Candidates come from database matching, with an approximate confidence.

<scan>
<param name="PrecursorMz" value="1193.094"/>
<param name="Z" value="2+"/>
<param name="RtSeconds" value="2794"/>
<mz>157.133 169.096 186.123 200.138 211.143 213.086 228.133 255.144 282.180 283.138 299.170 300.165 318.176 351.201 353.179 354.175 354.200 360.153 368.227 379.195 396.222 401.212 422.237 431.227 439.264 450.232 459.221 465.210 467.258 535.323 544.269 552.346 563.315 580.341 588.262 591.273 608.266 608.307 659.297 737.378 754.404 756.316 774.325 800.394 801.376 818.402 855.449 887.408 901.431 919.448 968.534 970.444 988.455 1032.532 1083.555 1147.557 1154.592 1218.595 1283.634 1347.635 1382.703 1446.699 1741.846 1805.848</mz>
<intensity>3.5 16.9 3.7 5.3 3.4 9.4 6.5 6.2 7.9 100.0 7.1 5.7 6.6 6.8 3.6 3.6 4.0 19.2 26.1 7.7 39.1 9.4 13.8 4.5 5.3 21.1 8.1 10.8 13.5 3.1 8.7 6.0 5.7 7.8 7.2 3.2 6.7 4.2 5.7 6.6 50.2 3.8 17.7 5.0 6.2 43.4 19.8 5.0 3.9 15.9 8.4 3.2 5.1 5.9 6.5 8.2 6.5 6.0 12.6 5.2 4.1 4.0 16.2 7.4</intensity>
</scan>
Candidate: ALPANLPDFVEADITPLE(+14.02)M(+15.99)GNK - probable, 90%
Modified residues: methylation on E18 and oxidation on M19 | Formula: C106H169N25O35S | Backbone bonds with an ion: 13 of 21 | Protein's organism: Flavobacterium johnsoniae | Order not fixed by the main ion series: A1-P3, A4-N5, P7-F9, P16-L17, G20-K22
Identified fragments:
  157.13 a2
  282.18 b3
  283.14 int(PAN)
  299.17 int(ANL)
  300.17 y3-H2O
  318.18 y3
  354.20 int(PLE(+14.02))
  360.15 int(PDF)
  396.22 int(LPAN)
  401.21 y4-CH4SO
  439.26 a5
  450.23 b5-NH3
  459.22 int(PDFV)
  465.21 y4
  467.26 b5
  544.27 y5-CH4SO
  552.35 a6
  563.32 b6-NH3
  580.34 b6
  588.26 int(PDFVE)
  608.27 y5
  659.30 int(PDFVEA)
  754.40 y7-CH4SO
  800.39 y7-H2O
  801.38 y7-NH3
  818.40 y7
  855.45 y8-CH4SO
  901.43 y8-H2O
  919.45 y8
  968.53 y9-CH4SO
  1032.53 y9
  1083.56 y10-CH4SO
  1147.56 y10
  1154.59 y11-CH4SO
  1218.60 y11
  1283.63 y12-CH4SO
  1347.64 y12
  1382.70 y13-CH4SO
  1446.70 y13
  1741.85 y16-CH4SO
  1805.85 y16

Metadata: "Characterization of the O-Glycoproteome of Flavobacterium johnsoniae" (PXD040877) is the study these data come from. The sample originates from Flavobacterium johnsoniae UW101. Proteins were proteolysed with trypsin. Which instrument? Orbitrap Fusion Lumos.